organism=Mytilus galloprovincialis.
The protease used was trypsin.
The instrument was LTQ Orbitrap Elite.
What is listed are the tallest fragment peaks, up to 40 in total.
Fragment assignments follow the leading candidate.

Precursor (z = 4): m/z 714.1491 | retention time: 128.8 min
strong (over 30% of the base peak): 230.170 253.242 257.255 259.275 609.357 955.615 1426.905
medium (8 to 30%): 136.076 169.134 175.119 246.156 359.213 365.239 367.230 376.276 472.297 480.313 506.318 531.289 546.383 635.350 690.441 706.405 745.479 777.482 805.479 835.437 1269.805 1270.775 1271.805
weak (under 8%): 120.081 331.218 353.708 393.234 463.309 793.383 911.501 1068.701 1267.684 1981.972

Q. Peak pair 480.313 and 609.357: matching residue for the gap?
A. Taking the difference yields 129.044, in agreement with glutamate (E), residue mass 129.043.

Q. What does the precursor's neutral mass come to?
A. Multiplying (m/z − 1.00728) by 4 gives a neutral mass of 2852.567 Da.

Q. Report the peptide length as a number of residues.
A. The peptide is 18 residues long.

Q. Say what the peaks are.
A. [(230.170, "intact tag"), (353.708, "b4²⁺"), (367.230, "b1"), (376.276, "y1"), (463.309, "y2"), (480.313, "b2"), (609.357, "b3"), (706.405, "b4"), (777.482, "a5"), (805.479, "b5"), (835.437, "y5"), (911.501, "y11²⁺")]

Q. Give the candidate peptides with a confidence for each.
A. (tmt)-HLEPVINNTDK(tmt)WLEENSK(tmt) [confident]

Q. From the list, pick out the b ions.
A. b1, b2, b3, b4 and b5.